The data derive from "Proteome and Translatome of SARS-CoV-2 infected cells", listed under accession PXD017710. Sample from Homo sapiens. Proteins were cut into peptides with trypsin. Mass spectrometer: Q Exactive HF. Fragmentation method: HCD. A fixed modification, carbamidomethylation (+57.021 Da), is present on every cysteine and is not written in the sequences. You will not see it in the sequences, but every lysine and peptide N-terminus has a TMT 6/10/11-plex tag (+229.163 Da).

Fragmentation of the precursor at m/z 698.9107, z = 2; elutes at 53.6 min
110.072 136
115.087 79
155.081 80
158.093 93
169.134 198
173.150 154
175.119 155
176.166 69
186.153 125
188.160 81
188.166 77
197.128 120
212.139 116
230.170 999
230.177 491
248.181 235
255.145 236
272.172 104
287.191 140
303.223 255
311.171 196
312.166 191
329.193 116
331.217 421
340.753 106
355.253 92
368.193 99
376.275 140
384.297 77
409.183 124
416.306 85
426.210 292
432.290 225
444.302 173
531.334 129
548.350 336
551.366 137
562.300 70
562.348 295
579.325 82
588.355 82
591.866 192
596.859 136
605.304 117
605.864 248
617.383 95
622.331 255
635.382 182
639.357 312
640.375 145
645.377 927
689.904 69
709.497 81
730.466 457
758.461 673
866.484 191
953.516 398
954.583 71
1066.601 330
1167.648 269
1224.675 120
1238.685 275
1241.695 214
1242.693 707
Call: TLSGGIPVNGPR (0.99)
Modifications: only the fixed ones
Elemental formula: C58[13C]4H106N17[15N]O18
Calculated monoisotopic mass: 1395.8037 Da
Error: +2.2 ppm
Matched intensity: 56%
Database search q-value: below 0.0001
Protein: Guanylate-binding protein 2 (GBP2, P32456)
Protein positions: 279-290
Organism: Homo sapiens
Ions assigned:
y1	175.119
y2	272.172
y3	329.193
y6	639.357
y9	866.484
y10	953.516
y11	1066.601
b1	331.217
b2	444.302
b3	531.334
b4	588.355
b5	645.377
b6	758.461
b8	954.583
y1-NH3	158.093
y2-NH3	255.145
y3-NH3	312.166
y4-NH3	426.210
y6-NH3	622.331
a1	303.223
a2	416.306
a5	617.383
a6	730.466
precursor-H2O^2	689.904
internal GP	155.081
internal PV-CO	169.134
internal PV	197.128
internal PVN	311.171
internal PVNG	368.193
tag ion	230.170